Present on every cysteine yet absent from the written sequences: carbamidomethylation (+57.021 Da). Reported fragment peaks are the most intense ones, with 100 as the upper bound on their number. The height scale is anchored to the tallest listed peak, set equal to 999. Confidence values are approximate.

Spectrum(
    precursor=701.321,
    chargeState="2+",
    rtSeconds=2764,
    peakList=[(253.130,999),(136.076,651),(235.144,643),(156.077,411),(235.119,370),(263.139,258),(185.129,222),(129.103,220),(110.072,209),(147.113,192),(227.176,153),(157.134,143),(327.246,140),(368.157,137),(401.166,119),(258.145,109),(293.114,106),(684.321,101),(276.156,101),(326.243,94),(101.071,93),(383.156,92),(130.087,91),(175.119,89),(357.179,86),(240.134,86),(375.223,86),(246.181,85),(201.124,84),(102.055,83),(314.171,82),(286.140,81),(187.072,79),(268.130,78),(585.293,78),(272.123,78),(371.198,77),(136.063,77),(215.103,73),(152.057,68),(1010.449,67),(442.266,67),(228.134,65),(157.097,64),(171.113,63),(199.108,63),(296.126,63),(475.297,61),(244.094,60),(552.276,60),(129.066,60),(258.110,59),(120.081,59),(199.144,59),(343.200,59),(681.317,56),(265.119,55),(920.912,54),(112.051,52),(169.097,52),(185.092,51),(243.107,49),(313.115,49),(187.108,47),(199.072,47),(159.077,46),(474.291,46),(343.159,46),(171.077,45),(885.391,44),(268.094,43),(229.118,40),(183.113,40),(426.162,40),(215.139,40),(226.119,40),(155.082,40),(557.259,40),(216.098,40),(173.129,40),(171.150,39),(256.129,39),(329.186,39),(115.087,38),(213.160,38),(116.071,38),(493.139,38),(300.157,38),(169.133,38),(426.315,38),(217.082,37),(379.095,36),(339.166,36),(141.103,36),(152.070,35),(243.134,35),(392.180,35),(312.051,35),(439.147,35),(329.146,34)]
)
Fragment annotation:
  156.077 y_1
  253.130 y_2
  368.157 y_3
  552.276 y_5
  681.317 y_6
  1010.449 y_9
  263.139 b_2
  392.180 b_3
  235.119 y_2-18
  235.144 a_2
  300.157 internal AID
  314.171 internal EAI
  329.146 internal QEA
  101.071 Q immonium
  102.055 E immonium
  110.072 H immonium
  136.076 Y immonium
Plausible peptides:
#1 VYESNQEAIDPH (99%)
Theoretical neutral mass: 1400.6208 Da
Share of listed intensity explained: 43%
Bond coverage: 7 of 11
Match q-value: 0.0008
Taxon: Caenorhabditis elegans
Measured neutral mass: 1400.627 Da
Peptide ends: one end was not made by the enzyme
Order taken from the database: V1-Y2, S4-Q6, A8-I9

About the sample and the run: The study's record names Caenorhabditis elegans and Homo sapiens. The sample was digested using trypsin. These are HCD spectra acquired on Q Exactive HF.